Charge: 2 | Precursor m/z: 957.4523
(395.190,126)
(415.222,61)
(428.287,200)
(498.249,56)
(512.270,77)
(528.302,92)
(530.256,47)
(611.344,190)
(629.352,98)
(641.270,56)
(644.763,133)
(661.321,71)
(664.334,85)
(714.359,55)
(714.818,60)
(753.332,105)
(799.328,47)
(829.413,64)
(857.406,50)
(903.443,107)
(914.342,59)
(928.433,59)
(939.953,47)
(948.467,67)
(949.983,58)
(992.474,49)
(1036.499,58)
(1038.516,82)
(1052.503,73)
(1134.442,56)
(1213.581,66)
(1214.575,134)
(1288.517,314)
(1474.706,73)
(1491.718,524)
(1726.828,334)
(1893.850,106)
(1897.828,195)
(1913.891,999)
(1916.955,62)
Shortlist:
1. TTGYPQTEGLLGDC(pam)M(ox)LK (confidence 60%)
2. none of these (confidence 40%)
Assignments: 753.332 y6+; 1036.499 y9+ +GLL; 1491.718 y13+; 1474.706 y13-NH3+; 1913.891 precursor+

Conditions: Organism: Homo sapiens. Protein cleavage by trypsin. Spectra were acquired on timsTOF Pro.